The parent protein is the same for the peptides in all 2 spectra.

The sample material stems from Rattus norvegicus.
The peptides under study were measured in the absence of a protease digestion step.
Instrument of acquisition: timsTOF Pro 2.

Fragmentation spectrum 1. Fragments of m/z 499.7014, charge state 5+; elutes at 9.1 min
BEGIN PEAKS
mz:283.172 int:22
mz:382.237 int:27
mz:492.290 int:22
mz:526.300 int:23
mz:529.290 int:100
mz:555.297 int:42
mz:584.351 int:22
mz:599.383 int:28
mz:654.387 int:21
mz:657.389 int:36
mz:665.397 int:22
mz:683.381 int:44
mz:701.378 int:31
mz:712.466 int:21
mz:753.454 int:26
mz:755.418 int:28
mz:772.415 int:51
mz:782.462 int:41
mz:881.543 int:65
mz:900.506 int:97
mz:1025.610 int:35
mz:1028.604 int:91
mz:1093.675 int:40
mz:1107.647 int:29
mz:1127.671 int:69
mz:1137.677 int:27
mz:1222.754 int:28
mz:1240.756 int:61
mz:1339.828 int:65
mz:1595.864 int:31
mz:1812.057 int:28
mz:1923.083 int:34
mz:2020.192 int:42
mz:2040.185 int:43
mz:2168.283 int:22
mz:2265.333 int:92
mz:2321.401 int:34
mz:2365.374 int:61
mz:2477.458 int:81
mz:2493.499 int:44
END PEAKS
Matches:
#1 KTPKVESKEKVIVKKDKPGKVE (0.99)
Peak identities: 283.172 KPG internal, 382.237 PGKV internal, 529.290 y(5), 657.389 y(6), 665.397 b(6)-18, 772.415 y(7), 900.506 y(8), 1028.604 y(9), 1127.671 y(10), 1222.754 y(11)-18, 1240.756 y(11), 1339.828 y(12), 2040.185 y(18), 2168.283 y(19), 2265.333 y(20)

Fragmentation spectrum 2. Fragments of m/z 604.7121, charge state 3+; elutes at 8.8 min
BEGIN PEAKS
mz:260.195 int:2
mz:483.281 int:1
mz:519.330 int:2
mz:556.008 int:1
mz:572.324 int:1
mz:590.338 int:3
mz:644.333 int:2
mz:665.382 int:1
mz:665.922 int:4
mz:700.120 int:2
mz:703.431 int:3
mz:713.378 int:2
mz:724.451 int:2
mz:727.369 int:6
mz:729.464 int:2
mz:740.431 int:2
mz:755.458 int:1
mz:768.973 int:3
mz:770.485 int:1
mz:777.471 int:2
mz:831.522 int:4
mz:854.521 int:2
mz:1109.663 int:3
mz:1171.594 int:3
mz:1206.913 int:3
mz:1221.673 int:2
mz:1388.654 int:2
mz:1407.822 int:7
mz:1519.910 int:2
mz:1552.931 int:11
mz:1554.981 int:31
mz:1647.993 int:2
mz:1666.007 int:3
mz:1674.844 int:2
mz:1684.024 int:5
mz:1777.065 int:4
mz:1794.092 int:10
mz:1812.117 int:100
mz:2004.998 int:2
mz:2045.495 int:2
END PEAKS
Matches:
#1 KEPKKEIKKISKDIK (0.99)
Peak identities: 260.195 y(2), 483.281 b(4), 572.324 y(5)-18, 590.338 y(5), 703.431 y(6), 729.464 y(12)^2+, 740.431 b(6), 768.973 y(13)-18^2+, 831.522 y(7), 1552.931 b(13), 1554.981 y(13), 1647.993 b(14)-18, 1666.007 b(14), 1684.024 y(14), 1812.117 precursor

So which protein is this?
Microtubule-associated protein 1B (Map1b, P15205).